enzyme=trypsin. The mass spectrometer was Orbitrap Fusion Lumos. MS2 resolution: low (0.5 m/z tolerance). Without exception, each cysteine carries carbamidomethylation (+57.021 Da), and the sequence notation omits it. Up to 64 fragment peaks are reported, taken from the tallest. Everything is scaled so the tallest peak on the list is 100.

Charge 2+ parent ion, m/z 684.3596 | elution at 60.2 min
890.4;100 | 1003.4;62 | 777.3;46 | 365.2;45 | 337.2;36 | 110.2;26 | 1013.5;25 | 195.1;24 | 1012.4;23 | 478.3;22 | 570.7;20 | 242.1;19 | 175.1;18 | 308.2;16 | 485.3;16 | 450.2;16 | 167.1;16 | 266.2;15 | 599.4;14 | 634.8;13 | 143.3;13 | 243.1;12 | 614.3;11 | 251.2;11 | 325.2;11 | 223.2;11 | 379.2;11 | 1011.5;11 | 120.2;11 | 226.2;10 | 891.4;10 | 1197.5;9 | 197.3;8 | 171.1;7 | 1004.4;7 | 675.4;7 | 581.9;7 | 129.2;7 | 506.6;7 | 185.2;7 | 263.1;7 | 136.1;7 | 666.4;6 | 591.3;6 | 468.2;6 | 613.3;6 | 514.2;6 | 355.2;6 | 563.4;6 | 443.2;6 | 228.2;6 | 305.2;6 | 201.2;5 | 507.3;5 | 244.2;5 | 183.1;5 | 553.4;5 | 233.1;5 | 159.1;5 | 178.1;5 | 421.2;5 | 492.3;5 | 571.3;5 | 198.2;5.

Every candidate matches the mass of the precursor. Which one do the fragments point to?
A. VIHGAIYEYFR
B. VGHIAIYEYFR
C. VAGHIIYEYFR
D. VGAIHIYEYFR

C: VAGHIIYEYFR. A count of matched b and y ions gives 8 for A, 8 for B, 15 for C and 11 for D.

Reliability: near certain
Peak labels: 110.2 -> imm. H, 120.2 -> imm. F, 136.1 -> imm. Y, 143.3 -> a2, 171.1 -> b2, 175.1 -> y1, 228.2 -> b3, 305.2 -> y2-NH3, 337.2 -> a4, 365.2 -> b4, 450.2 -> a5, 468.2 -> y3-NH3, 478.3 -> b5, 485.3 -> y3, 563.4 -> a6, 570.7 -> y8++, 591.3 -> b6, 599.4 -> y9++, 614.3 -> y4, 634.8 -> y10++, 675.4 -> parent-H2O++, 777.3 -> y5, 890.4 -> y6, 891.4 -> y6 iso1, 1003.4 -> y7, 1004.4 -> y7 iso1, 1197.5 -> y9